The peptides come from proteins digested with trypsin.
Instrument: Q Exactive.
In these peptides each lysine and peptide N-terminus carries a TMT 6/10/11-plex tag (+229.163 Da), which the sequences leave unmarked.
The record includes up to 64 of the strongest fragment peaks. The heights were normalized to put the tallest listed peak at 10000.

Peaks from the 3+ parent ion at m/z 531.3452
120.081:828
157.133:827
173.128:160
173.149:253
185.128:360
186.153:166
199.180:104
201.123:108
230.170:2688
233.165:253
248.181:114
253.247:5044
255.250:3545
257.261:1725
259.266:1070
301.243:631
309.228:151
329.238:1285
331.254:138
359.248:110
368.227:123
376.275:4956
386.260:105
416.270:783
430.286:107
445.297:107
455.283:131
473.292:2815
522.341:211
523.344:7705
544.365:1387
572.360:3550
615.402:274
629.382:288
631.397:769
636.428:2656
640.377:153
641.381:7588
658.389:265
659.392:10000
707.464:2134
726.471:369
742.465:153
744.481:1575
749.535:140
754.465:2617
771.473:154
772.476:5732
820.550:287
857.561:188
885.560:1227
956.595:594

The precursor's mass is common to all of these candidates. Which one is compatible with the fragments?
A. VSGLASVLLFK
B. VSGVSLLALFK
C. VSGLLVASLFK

Selected: B, VSGVSLLALFK. b and y ions that find a matching peak: 7 for A, 13 for B and 7 for C.

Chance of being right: 99%
Fragment assignments: 376.275 -> y1 | 523.344 -> y2 | 636.428 -> y3 | 707.464 -> y4 | 820.550 -> y5 | 329.238 -> b1 | 416.270 -> b2 | 473.292 -> b3 | 572.360 -> b4 | 659.392 -> b5 | 772.476 -> b6 | 885.560 -> b7 | 956.595 -> b8 | 359.248 -> y1-NH3 | 455.283 -> b3-H2O | 641.381 -> b5-H2O | 754.465 -> b6-H2O | 301.243 -> a1 | 445.297 -> a3 | 544.365 -> a4 | 631.397 -> a5 | 744.481 -> a6 | 857.561 -> a7 | 157.133 -> internal LA-CO | 173.128 -> internal SL-CO | 185.128 -> internal LA | 201.123 -> internal SL | 120.081 -> F immonium | 230.170 -> whole tag